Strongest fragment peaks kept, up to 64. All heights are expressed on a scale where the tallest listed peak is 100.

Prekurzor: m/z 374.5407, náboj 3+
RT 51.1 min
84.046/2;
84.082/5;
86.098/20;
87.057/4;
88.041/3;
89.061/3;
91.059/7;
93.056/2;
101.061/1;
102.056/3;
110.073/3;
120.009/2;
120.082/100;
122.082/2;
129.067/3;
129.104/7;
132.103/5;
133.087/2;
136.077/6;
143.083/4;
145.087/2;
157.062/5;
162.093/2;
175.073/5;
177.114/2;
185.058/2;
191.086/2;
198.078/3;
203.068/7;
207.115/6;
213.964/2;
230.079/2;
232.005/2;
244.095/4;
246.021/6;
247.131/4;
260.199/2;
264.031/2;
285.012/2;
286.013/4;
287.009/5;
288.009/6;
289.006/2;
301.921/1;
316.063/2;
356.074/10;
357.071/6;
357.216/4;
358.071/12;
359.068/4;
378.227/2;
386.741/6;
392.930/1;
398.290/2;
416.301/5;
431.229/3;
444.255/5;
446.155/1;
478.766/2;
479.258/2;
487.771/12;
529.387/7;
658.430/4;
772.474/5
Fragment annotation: 132.103 -> y1 +L, 260.199 -> y2 +K, 416.301 -> y3 +R, 529.387 -> y4 +I, 658.430 -> y5 +E, 772.474 -> y6 +N, 386.741 -> y6^2, 444.255 -> y7^2 +D, 487.771 -> y8^2 +S, 398.290 -> y3-H2O, 378.227 -> y6-NH3^2, 478.766 -> y8-H2O^2, 479.258 -> y8-NH3^2, 207.115 -> a2, 175.073 -> internal-SD-CO, 185.058 -> internal-SD-H2O, 203.068 -> internal-SD, 230.079 -> internal-DN, 244.095 -> internal-NE, 446.155 -> internal-SDNE, 84.046 -> imm(E-H2O), 84.082 -> imm(K-NH3), 86.098 -> imm(L/I), 87.057 -> imm(N), 88.041 -> imm(D), 102.056 -> imm(E), 120.082 -> imm(F)
Peptide candidates:
* FSDNEIRKL (almost certain)
Mods: none
Theoretical neutral mass: 1120.5877 Da
Precursor error: +11.2 ppm
Intensity explained: 62%
Bonds covered: 8 of 8
Protein match: U2 small nuclear ribonucleoprotein A' (SNRPA1, P09661)
Location: 49-57
Protein's organism: Homo sapiens
Observed mass: 1120.600 Da
Residues whose order the peaks leave open: none

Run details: Source organism: Homo sapiens. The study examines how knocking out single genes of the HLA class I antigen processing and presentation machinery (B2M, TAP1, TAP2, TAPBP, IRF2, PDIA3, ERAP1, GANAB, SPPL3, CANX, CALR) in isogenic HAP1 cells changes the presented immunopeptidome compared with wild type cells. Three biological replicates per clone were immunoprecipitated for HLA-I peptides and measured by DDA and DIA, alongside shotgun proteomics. Sample conditions: strain: HAP1; material: cultured cells; extract: HLA class I immunopeptides (W6/32 immunoprecipitation). Enzyme: none (no digestion step). The instrument was Q Exactive HF, and the fragmentation method was HCD.